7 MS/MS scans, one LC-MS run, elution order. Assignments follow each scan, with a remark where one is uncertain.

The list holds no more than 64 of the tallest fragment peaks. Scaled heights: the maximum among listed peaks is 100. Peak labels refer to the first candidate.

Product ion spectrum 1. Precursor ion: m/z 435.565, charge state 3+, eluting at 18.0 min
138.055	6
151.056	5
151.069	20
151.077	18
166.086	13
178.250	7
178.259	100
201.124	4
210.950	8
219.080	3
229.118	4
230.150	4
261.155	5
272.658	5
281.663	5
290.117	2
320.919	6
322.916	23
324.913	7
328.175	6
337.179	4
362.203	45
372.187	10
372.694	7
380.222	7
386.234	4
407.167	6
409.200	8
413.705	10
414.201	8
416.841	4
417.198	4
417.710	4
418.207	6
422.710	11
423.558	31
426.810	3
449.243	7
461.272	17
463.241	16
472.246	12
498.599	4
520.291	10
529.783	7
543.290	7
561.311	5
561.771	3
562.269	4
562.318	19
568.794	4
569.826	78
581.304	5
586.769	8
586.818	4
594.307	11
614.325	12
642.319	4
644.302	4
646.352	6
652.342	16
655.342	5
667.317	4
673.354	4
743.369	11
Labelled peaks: 261.155 y3, 362.203 y4, 461.272 y5, 562.318 y6, 281.663 y6^2, 229.118 b2, 543.290 b5, 614.325 b6, 743.369 b7, 372.187 b7^2, 422.710 b8^2, 586.818 b11^2, 272.658 y6-18^2, 673.354 y7-18, 337.179 y7-18^2, 372.694 y8-18^2, 529.783 y11-18^2, 594.307 y12-18^2, 413.705 b8-18^2, 414.201 b8-17^2, 463.241 b9-18^2, 201.124 a2
Rank 1: VERSAAETVTKGG
P(correct): 0.99

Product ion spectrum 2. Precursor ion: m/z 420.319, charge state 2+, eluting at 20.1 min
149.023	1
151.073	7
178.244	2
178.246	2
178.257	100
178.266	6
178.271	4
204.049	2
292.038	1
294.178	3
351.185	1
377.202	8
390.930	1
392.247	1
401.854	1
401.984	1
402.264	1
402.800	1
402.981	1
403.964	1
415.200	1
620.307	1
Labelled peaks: no ion series assigned
Rank 1: no confident match

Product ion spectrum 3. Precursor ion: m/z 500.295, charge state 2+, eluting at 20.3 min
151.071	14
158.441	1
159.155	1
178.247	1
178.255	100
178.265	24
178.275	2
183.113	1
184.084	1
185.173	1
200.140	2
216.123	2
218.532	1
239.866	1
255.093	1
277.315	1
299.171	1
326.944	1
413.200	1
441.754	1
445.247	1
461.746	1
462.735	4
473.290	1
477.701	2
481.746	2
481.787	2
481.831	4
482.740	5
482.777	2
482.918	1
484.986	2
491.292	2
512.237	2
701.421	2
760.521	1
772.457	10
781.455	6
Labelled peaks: no ion series assigned
Rank 1: unidentified

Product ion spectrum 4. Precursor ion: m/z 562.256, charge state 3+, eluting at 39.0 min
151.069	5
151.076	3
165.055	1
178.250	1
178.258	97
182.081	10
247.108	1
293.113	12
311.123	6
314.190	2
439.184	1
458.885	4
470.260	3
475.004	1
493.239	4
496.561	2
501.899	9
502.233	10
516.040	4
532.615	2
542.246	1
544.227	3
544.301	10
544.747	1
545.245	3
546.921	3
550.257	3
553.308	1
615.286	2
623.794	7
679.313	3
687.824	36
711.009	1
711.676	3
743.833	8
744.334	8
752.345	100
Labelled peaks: 182.081 y1, 311.123 y2, 439.184 y3, 493.239 b8^2, 550.257 b9^2, 623.794 b10^2, 687.824 b11^2, 752.345 b12^2, 293.113 y2-18, 615.286 b10-17^2, 679.313 b11-17^2, 743.833 b12-17^2, 744.334 b12-17^2+i
Rank 1: DRNKDQEVNFQEY
P(correct): 0.90

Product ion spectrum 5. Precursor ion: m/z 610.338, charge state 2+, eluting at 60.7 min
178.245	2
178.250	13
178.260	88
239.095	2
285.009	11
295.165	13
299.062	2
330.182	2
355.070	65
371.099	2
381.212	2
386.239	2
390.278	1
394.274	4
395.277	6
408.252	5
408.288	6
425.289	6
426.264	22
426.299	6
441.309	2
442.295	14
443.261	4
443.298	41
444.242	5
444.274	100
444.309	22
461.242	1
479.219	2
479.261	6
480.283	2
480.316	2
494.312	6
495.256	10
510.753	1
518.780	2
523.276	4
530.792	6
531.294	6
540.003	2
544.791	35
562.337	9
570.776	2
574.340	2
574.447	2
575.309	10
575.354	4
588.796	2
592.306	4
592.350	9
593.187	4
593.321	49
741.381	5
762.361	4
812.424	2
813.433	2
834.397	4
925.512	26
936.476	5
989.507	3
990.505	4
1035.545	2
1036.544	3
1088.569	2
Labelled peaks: 295.165 y2, 408.252 y3, 936.476 y7, 1035.545 y8, 812.424 b7, 925.512 b8, 1088.569 b9, 544.791 b9^2, 381.212 b4-18
Rank 1: ALVDQRELYL
P(correct): 0.45

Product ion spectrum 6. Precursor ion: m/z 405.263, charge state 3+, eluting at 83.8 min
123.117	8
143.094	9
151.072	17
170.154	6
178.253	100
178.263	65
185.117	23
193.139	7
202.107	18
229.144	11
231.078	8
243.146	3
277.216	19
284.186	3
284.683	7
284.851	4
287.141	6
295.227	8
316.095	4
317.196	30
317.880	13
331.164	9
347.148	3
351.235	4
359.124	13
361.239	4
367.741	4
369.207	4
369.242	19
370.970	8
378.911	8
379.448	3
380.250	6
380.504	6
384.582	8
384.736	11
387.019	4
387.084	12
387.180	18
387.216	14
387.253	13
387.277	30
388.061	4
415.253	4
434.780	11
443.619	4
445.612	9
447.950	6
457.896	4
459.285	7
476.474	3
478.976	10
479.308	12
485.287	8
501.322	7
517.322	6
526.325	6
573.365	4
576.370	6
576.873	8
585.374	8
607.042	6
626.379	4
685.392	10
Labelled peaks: no ion series assigned
Rank 1: unidentified

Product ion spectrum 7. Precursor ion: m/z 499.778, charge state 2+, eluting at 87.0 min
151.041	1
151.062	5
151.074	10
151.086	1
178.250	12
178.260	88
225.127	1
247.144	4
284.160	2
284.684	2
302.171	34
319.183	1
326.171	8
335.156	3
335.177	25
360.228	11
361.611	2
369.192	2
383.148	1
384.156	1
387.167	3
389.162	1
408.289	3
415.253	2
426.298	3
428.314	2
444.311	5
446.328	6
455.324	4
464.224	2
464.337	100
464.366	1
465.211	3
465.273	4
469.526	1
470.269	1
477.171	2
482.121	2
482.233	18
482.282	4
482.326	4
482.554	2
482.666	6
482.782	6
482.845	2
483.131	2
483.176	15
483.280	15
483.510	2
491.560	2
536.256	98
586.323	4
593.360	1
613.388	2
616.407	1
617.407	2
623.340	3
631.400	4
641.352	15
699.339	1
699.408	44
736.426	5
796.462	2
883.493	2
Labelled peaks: no ion series assigned
Rank 1: no peptide assigned

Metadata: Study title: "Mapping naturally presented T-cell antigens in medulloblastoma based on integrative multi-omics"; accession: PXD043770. Sample: Homo sapiens. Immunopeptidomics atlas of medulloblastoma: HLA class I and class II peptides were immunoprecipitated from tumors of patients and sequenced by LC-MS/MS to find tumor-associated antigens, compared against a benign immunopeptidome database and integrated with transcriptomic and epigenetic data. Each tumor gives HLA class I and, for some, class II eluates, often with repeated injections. Sample conditions: material: brain tumor tissue; clinical group: medulloblastoma; extract: HLA class I immunoprecipitation (W6/32). The samples were not digested with a protease. Peptides were fragmented with CID and the spectra were recorded on Orbitrap Fusion Lumos.